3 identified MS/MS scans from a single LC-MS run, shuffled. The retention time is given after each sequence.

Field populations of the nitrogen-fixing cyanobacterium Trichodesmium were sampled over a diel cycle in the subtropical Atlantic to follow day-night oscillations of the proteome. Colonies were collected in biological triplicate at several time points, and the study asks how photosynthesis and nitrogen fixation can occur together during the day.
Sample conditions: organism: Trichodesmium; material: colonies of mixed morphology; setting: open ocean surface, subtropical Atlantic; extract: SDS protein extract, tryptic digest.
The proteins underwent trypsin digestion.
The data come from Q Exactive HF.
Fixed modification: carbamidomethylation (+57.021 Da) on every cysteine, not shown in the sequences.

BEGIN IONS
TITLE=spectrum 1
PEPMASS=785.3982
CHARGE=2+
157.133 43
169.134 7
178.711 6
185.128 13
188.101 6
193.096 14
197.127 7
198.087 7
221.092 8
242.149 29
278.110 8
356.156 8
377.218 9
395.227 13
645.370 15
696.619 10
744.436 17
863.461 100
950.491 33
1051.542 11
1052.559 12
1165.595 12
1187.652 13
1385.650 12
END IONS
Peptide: AIGYNTSPGNSITFK
Posterior probability: 0.99
Peak assignments:
* 157.133 = a2
* 185.128 = b2
* 193.096 = GY-28 internal
* 221.092 = GY internal
* 242.149 = b3
* 278.110 = YN internal
* 356.156 = SPGN internal
* 377.218 = y3-18
* 395.227 = y3
* 863.461 = y8
* 950.491 = y9
* 1051.542 = y10
RT (min): 113.2

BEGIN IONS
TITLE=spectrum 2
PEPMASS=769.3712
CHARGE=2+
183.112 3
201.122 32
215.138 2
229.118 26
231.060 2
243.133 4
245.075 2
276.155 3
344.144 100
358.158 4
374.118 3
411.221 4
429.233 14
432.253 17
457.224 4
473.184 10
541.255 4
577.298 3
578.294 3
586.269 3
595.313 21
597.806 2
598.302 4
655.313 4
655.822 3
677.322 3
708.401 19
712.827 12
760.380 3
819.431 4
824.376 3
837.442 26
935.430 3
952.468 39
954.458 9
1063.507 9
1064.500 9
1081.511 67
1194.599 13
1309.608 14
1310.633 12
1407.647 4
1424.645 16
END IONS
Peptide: IDDIEDEIYREK
Posterior probability: 0.99
Peak assignments:
* 201.122 = a2
* 215.138 = IE-28 internal
* 229.118 = b2
* 231.060 = DD internal
* 243.133 = IE internal
* 245.075 = ED internal
* 276.155 = y2
* 344.144 = b3
* 358.158 = DIE internal
* 374.118 = EDE internal
* 429.233 = a4
* 432.253 = y3
* 457.224 = b4
* 473.184 = DDIE internal
* 541.255 = y8^2+
* 577.298 = y4-18
* 578.294 = y4-17
* 586.269 = b5
* 595.313 = y4
* 597.806 = y9^2+
* 655.313 = y10^2+
* 708.401 = y5
* 712.827 = y11^2+
* 819.431 = y6-18
* 837.442 = y6
* 935.430 = y7-17
* 952.468 = y7
* 1063.507 = y8-18
* 1064.500 = y8-18 M+1
* 1081.511 = y8
* 1194.599 = y9
* 1309.608 = y10
* 1424.645 = y11
RT (min): 112.1

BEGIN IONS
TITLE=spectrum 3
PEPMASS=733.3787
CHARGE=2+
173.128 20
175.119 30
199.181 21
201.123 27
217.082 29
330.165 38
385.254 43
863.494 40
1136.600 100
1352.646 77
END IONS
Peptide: ISEDGTTYTIPIR
Posterior probability: 0.99
Peak assignments:
* 173.128 = a2
* 175.119 = y1
* 201.123 = b2
* 217.082 = SE internal
* 330.165 = b3
* 385.254 = y3
* 863.494 = y7
* 1136.600 = y10
* 1352.646 = y12
RT (min): 115.2